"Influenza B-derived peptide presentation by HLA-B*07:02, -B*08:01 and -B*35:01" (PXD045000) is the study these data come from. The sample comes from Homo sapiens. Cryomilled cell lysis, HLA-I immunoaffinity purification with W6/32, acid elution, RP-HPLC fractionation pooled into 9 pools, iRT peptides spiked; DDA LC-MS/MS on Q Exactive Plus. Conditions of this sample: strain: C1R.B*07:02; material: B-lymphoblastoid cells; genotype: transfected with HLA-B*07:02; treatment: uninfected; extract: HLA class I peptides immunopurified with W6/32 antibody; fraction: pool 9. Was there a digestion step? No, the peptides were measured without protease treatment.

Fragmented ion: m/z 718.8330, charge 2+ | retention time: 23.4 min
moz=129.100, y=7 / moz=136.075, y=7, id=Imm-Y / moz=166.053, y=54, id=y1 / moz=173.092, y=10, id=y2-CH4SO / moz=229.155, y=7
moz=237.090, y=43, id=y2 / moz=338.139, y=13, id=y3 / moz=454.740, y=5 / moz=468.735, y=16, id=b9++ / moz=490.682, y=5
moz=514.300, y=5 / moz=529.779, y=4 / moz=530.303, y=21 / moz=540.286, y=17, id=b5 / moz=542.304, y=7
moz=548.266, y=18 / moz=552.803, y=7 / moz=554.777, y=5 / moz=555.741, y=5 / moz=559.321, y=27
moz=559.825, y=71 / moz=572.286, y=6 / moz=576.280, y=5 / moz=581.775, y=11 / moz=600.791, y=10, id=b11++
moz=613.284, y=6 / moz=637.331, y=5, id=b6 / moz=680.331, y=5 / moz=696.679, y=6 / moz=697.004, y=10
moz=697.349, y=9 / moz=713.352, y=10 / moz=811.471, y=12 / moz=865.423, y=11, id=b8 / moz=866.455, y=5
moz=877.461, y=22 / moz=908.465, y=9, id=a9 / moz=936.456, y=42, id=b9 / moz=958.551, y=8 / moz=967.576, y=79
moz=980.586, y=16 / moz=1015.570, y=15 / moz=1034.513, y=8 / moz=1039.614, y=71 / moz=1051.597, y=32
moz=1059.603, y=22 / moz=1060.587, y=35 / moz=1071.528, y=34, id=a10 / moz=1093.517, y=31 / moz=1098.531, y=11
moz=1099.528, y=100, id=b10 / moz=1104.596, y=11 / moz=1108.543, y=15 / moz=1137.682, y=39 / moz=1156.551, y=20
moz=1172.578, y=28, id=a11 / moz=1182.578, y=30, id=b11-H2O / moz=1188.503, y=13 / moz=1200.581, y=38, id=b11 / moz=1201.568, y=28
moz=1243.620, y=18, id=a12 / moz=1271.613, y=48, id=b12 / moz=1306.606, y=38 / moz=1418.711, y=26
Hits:
1. SPQARPNNAYTAM(+15.99) [secure]
Modified residues: oxidation on M13; Elemental formula: C59H93N19O21S; Calculated mass: 1435.6514 Da; Precursor mass error: +0.0 ppm; Matched intensity: 39%; Bond coverage: 7 of 12; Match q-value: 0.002; Protein: YTH domain-containing family protein 2 (YTHDF2, Q9Y5A9); Protein's organism: Homo sapiens; Measured neutral mass: 1435.651 Da; Order not shown by the fragments: S1-R5